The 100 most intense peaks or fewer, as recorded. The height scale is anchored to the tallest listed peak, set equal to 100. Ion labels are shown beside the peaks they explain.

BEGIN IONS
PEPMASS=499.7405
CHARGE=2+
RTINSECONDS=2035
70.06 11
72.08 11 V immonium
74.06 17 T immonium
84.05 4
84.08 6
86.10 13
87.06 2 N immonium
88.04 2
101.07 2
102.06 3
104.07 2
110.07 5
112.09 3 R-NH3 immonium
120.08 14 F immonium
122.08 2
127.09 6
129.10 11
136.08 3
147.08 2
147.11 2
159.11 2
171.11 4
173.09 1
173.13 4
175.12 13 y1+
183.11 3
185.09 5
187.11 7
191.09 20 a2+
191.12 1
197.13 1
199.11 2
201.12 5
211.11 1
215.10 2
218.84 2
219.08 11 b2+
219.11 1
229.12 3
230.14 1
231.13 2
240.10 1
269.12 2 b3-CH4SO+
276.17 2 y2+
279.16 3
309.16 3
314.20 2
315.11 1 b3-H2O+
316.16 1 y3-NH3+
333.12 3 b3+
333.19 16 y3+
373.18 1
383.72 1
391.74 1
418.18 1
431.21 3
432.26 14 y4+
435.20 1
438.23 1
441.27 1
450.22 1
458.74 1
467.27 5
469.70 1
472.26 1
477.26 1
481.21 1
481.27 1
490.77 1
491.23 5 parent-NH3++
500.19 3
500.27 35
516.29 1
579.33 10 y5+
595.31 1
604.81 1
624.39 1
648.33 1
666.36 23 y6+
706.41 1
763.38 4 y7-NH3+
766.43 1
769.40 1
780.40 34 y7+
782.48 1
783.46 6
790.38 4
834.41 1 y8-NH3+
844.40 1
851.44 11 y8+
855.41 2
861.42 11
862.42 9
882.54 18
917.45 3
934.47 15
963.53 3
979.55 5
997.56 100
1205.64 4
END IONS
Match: M[+15.9949]ANSFVGTR - 0.99
Theoretical neutral mass: 997.4651 Da
Precursor mass error: +1.3 ppm
Cleavages seen: 8 of 8
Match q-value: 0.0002
Precursor neutral mass: 997.466 Da

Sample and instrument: Biological source: Homo sapiens. Conditions of this sample: extract: MHC class I immunoprecipitated peptides. Prep note: protease digestion skipped. Instrument | orbitrap.